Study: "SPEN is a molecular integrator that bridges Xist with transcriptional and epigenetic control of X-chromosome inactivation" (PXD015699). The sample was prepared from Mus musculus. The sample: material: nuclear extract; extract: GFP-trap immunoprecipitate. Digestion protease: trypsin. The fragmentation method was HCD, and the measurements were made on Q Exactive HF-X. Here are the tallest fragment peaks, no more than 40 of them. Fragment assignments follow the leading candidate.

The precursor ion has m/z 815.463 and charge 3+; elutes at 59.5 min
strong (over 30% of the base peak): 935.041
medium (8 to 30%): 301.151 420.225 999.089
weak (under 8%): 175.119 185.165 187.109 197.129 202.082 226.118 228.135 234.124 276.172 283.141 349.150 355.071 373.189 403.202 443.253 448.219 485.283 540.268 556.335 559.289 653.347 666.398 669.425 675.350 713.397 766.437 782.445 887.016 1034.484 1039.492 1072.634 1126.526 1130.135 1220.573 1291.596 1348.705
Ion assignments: 175.119 y1 +R, 935.041 y18(2+), 999.089 y19(2+) +K, 1072.634 y20(2+) +F, 782.445 y22(3+) +SN, 187.109 b2 +VS, 301.151 b3 +N, 448.219 b4 +F, 283.141 b3-H2O, 559.289 b5-NH3, 420.225 a4, 202.082 int. SN, 226.118 int. PQ, 276.172 int. FK, 349.150 int. SNF
Best hit: VSNFKPGVYAVSVTGRLPQGIVR (prob. 0.90)
Modifications: none
Share of listed intensity explained: 71%
Bond coverage: 6 of 22
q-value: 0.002